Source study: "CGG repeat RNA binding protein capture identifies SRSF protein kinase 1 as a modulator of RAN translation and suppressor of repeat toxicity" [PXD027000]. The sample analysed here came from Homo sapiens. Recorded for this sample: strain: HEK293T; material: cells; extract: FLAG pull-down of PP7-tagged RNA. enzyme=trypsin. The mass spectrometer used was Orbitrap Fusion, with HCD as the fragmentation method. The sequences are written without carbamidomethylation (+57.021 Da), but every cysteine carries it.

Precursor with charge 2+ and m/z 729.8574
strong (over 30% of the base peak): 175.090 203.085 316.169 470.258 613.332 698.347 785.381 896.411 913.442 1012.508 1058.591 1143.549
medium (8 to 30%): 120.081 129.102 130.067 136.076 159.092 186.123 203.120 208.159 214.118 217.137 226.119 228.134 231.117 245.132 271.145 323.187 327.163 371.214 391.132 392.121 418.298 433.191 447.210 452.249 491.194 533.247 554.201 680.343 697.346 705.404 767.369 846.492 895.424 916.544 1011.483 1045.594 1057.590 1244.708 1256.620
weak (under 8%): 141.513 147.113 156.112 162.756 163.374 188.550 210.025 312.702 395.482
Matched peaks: 120.081 is imm(F); 175.090 is a2; 203.085 is b2; 203.120 is internal MV-CO; 208.159 is y2; 217.137 is internal IM-CO; 228.134 is internal VQ; 231.117 is internal MV; 245.132 is internal IM; 316.169 is b3; 323.187 is y3; 447.210 is b4; 452.249 is y4-H2O; 470.258 is y4; 491.194 is internal PMFD; 680.343 is y6-H2O; 698.347 is y6; 767.369 is y7-H2O; 785.381 is y7; 895.424 is y8-H2O; 896.411 is y8-NH3; 913.442 is y8; 1012.508 is y9; 1143.549 is y10
Possible identities:
1) MAIMVQSPMFDGK[Label:2H(4)] (confidence 99%)
Modified residues: a SILAC label on K13; Calculated monoisotopic mass: 1457.7019 Da; Share of listed intensity explained: 66%; Cleavages seen: 9 of 12